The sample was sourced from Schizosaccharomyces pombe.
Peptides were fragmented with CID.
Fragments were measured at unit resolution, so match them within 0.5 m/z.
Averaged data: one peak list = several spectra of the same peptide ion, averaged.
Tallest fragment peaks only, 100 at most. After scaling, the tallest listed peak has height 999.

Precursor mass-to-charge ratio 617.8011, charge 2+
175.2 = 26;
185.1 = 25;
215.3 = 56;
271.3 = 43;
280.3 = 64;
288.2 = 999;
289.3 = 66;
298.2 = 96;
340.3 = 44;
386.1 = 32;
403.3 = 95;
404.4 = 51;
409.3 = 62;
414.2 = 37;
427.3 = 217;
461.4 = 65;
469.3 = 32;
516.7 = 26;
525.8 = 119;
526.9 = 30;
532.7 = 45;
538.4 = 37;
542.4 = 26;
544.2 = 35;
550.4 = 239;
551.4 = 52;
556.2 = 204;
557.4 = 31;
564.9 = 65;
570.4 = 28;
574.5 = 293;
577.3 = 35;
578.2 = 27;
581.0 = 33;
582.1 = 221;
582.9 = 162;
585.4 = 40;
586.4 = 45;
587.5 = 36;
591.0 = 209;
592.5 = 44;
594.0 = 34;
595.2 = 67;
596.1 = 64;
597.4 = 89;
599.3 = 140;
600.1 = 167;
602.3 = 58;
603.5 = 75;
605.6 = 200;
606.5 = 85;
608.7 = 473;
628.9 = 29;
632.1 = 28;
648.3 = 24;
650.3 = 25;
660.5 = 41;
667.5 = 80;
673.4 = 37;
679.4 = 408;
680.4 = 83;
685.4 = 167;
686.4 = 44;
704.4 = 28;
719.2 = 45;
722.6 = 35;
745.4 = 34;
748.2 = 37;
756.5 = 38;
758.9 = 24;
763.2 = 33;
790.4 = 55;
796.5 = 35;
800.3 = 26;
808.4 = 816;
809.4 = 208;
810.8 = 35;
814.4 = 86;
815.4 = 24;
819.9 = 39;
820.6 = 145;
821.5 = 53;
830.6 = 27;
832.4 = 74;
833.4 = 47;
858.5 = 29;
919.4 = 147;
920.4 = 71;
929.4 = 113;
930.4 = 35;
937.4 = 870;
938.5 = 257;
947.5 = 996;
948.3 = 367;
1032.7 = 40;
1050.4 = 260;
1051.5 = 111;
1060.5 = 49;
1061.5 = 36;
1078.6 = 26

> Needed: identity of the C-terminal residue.
Arginine, R.

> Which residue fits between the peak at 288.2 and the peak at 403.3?
The two peaks differ by 115.1; this matches aspartate (D), residue mass 115.0.

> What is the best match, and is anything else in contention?
1) SPIEEEFDLR [confident, 99%]

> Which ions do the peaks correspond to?
mz,ion
288.2,y2+
947.5,b8+
937.4,y7+
808.4,y6+
608.7,p-H2O++
679.4,y5+
574.5,y9++
1050.4,y8+
938.5,y7+ 13C
550.4,y4+
427.3,b4+
809.4,y6+ 13C
556.2,b5+
685.4,b6+
919.4,y7-H2O+ or a8+
525.8,y8++
929.4,b8-H2O+
1051.5,y8+ 13C
298.2,b3+
403.3,y3+
814.4,b7-H2O+
680.4,y5+ 13C
832.4,b7+
280.3,b3-H2O+
409.3,b4-H2O+
790.4,y6-H2O+
551.4,y4+ 13C
1060.5,b9+
833.4,b7+ 13C
686.4,b6+ 13C
1061.5,b9+ 13C
930.4,b8-H2O+ 13C
175.2,y1+
185.1,b2+
815.4,b7-H2O+ 13C

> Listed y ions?
y1, y2, y3, y4, y5, y6, y7, y8 and y9.